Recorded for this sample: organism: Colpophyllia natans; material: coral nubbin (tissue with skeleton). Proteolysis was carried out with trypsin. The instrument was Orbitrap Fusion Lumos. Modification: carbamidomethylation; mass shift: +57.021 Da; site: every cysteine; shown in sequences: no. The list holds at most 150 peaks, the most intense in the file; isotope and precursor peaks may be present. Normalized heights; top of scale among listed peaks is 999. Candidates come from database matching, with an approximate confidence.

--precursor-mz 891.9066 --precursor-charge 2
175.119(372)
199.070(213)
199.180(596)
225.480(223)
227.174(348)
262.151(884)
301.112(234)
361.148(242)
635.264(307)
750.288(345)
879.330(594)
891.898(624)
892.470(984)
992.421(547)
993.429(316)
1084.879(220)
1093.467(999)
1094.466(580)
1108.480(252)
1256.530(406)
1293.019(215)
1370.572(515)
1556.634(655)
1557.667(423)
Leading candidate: ILGENYTIEDEEDSR (99%)
Calculated mass: 1781.7956 Da | Intensity explained: 69% | Measured neutral mass: 1781.799 Da
Interpreted peaks: 175.119 y1, 199.180 a2, 227.174 b2, 262.151 y2, 301.112 int GEN, 635.264 y5, 750.288 y6, 879.330 y7, 992.421 y8, 993.429 y8 iso1, 1093.467 y9, 1094.466 y9 iso1, 1256.530 y10, 1370.572 y11, 1556.634 y13